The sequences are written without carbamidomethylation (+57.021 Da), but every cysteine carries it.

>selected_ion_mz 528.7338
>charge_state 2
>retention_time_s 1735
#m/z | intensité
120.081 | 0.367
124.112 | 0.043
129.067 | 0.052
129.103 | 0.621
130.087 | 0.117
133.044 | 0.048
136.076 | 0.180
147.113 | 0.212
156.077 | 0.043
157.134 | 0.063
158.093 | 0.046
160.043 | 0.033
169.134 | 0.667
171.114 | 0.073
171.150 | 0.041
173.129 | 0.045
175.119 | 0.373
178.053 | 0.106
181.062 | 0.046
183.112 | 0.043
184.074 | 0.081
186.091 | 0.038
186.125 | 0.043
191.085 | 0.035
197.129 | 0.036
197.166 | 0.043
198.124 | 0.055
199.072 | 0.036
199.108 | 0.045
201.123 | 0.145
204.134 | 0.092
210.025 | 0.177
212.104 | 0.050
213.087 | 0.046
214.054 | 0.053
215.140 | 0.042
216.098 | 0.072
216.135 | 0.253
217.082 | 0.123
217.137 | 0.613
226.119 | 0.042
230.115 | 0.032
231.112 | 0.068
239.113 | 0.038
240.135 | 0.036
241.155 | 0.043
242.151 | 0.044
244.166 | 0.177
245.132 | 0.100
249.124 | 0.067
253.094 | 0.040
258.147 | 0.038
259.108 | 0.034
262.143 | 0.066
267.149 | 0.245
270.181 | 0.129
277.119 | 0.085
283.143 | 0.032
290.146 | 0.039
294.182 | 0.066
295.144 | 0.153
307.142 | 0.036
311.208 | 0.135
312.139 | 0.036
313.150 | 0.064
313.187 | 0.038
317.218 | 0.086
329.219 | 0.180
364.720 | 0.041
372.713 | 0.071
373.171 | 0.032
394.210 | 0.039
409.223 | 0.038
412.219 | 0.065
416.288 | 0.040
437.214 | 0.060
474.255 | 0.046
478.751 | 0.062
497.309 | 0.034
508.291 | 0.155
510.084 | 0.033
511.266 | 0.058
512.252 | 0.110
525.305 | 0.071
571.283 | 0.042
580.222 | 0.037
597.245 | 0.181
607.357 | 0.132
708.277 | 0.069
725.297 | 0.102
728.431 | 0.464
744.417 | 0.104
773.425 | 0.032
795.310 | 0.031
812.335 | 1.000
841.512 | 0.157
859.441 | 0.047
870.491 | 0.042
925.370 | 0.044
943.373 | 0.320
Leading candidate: IMSQCFDR
Match confidence: 99%
Modified residues: only the fixed ones; Elemental formula: C43H69N13O14S2; Calculated monoisotopic mass: 1055.4528 Da; Intensity explained: 31%; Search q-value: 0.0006; Protein match: Unconventional myosin-Ic (MYO1C, O00159); Organism: Homo sapiens; Peptide ends: one end was not made by the enzyme; Order not shown by the fragments: none
Interpreted peaks: 120.081 is imm F, 133.044 is imm C(cam), 158.093 is y1-NH3, 175.119 is y1, 217.137 is a2, 245.132 is b2, 290.146 is y2, 437.214 is y3, 580.222 is y4-NH3, 597.245 is y4, 708.277 is y5-NH3, 725.297 is y5, 795.310 is y6-NH3, 812.335 is y6, 925.370 is y7-H2O, 943.373 is y7

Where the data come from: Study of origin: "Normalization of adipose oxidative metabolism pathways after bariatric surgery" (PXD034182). The biological source of the sample is Homo sapiens. The sample: material: subcutaneous abdominal adipose tissue; clinical group: morbid obesity; time: baseline (at surgery). Enzyme used for proteolysis: trypsin. Acquisition details: instrument Q Exactive HF, fragmentation HCD.